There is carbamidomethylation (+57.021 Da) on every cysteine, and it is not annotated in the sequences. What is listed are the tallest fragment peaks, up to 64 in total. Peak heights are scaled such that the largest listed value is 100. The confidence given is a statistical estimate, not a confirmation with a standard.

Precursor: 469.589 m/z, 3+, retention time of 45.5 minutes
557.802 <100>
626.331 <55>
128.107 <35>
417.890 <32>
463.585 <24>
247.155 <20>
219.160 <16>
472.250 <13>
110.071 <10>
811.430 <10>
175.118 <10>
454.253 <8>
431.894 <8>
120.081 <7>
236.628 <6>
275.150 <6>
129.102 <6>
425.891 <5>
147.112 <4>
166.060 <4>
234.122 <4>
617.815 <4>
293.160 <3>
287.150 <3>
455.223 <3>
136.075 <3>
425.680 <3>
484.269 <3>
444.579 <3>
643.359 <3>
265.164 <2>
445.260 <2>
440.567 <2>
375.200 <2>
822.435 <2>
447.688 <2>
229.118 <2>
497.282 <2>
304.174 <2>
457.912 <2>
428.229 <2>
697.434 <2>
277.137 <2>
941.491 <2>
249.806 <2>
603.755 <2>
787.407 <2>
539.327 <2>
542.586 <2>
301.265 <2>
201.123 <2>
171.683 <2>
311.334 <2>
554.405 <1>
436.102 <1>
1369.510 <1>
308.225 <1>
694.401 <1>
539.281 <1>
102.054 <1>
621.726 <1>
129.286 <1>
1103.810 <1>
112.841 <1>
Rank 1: [Acetyl]-IHFRPELPAER (confidence 99%)
Molecular formula: C64H99N19O17
Bond coverage: 7 of 10
Protein match: Amine oxidase [flavin-containing] A (MAOA, P21397)
Protein's organism: Homo sapiens
Fragment matches: 102.05 imm E; 110.07 imm H; 120.08 imm F; 128.11 a_1; 175.12 y_1; 236.63 y_4++; 265.16 a_2; 275.15 b_2-H2O; 293.16 b_2; 304.17 internal FR; 375.20 y_3; 417.89 y_10+++; 455.22 y_4-NH3; 463.59 precursor-H2O+++; 472.25 y_4; 484.27 y_8++; 557.80 y_9++; 617.82 y_10-NH3++; 626.33 y_10++; 811.43 y_7

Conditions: Sample origin: Homo sapiens. Protein digestion was performed with trypsin. Fragmentation by HCD.